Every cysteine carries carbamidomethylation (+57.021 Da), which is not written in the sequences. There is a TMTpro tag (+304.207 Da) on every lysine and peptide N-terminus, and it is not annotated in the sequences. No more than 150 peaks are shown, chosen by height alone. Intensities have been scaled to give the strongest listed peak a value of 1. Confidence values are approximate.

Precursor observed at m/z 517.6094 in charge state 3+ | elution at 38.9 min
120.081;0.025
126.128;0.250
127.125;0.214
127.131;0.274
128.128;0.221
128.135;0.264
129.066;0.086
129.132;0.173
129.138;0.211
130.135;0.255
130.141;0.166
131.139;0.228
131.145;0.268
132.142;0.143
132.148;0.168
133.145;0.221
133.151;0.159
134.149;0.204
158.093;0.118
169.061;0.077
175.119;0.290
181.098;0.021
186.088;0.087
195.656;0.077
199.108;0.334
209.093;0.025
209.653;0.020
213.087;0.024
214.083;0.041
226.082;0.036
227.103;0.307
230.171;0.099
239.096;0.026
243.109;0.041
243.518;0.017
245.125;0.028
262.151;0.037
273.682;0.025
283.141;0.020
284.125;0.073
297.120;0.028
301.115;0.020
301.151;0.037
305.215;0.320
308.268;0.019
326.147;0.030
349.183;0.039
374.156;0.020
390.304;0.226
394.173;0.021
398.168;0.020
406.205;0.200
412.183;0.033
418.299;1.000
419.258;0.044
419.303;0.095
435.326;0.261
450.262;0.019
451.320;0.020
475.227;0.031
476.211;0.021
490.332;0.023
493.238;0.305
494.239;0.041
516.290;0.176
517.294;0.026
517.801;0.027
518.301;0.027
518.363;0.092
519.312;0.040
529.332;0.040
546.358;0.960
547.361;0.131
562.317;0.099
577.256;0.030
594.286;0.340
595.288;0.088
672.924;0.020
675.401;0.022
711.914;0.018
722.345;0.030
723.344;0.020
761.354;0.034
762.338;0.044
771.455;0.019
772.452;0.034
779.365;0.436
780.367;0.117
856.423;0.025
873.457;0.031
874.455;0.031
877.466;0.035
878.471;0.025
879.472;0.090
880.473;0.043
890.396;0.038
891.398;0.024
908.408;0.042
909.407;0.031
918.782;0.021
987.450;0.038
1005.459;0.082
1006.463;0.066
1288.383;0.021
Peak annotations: 175.119 is y1, 262.151 is y2, 349.183 is y3, 406.205 is y4, 493.238 is y5, 594.286 is y6, 722.345 is y7, 779.365 is y8, 908.408 is y9, 1005.459 is y10, 418.299 is b1, 546.358 is b2, 772.452 is b4, 158.093 is y1-NH3, 245.125 is y2-NH3, 475.227 is y5-H2O, 476.211 is y5-NH3, 577.256 is y6-NH3, 761.354 is y8-H2O, 762.338 is y8-NH3, 890.396 is y9-H2O, 987.450 is y10-H2O, 529.332 is b2-NH3, 390.304 is a1, 186.088 is int(GQ), 199.108 is int(PE-CO), 209.093 is int(PE-H2O), 227.103 is int(PE), 284.125 is int(PEG), 412.183 is int(QPEG), 305.215 is cleaved tag, 126.128 is reporter, 127.125 is reporter, 127.131 is reporter, 128.128 is reporter, 128.135 is reporter, 129.132 is reporter, 129.138 is reporter, 130.135 is reporter, 130.141 is reporter, 131.139 is reporter, 131.145 is reporter, 132.142 is reporter, 132.148 is reporter, 133.145 is reporter, 133.151 is reporter, 134.149 is reporter, 419.303 is b1+i, 494.239 is y5+i, 547.361 is b2+i, 595.288 is y6+i, 723.344 is y7+i, 780.367 is y8+i, 891.398 is y9-H2O+i, 909.407 is y9+i, 1006.463 is y10+i
What it could be:
1. LQPEGQTSGSSR - 99%
Chemical formula: C57[13C]7H108N18[15N]2O24 | Calculated monoisotopic mass: 1549.8021 Da | Error: +2.8 ppm | Backbone bonds with an ion: 11 of 11 | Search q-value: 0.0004 | Measured neutral mass: 1549.806 Da | Order not fixed by the main ion series: none

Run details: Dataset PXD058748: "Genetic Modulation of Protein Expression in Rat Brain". The biological source of the sample is Rattus norvegicus. Sample details: material: whole brain. The proteins had been digested by trypsin. The fragmentation method was HCD, and the measurements were made on Orbitrap Fusion.